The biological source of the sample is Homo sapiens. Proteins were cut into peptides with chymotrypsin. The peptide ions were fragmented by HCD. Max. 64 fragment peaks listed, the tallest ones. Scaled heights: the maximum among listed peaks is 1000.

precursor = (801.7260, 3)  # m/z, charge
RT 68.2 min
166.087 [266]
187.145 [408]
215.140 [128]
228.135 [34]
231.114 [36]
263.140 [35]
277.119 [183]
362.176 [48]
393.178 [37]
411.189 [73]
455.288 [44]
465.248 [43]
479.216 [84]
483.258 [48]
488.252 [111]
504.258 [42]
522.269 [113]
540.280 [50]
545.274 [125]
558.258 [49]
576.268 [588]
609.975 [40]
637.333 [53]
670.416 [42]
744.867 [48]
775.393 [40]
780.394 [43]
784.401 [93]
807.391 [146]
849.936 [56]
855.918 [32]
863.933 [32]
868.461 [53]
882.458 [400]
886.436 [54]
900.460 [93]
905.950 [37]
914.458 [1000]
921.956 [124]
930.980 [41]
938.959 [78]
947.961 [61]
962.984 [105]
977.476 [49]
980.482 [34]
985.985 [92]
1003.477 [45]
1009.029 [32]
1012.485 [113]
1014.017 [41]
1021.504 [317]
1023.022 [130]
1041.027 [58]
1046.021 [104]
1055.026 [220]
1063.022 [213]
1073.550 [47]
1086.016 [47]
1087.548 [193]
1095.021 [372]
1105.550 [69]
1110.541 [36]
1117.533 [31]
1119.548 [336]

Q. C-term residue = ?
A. The residue is phenylalanine (F).

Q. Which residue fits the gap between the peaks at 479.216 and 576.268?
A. gap=97.052; residue=proline (P); residue mass=97.053

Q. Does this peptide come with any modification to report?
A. Yes (oxidation on M3).

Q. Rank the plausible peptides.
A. TLM[Oxidation]AQAVDRDTNRPLEPPSEF (0.99)

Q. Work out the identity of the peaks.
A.
166.087 y1
187.145 a2
215.140 b2
277.119 y2-H2O
362.176 b3
411.189 int. EPPS
479.216 y4
558.258 y5-H2O
576.268 y5
744.867 b13^2+
780.394 p-CH4SO^3+
849.936 b15^2+
886.436 y15^2+
905.950 b16-NH3^2+
914.458 b16^2+
921.956 y16^2+
962.984 b17^2+
977.476 y17-NH3^2+
985.985 y17^2+
1021.504 y18^2+
1046.021 b19-H2O^2+
1055.026 b19^2+
1063.022 y19-CH4SO^2+
1086.016 y19-H2O^2+
1095.021 y19^2+
1110.541 b20-H2O^2+
1117.533 b10
1119.548 b20^2+

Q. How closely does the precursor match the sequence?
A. Using the theoretical m/z of 801.7252, one obtains an error of +1.1 ppm.

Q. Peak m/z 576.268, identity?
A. For m/z 576.268, the assignment is y5: the last 5 residues (PPSEF), charge 1+.

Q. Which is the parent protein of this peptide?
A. Cadherin-11 (CDH11, P55287), residues 125 to 145.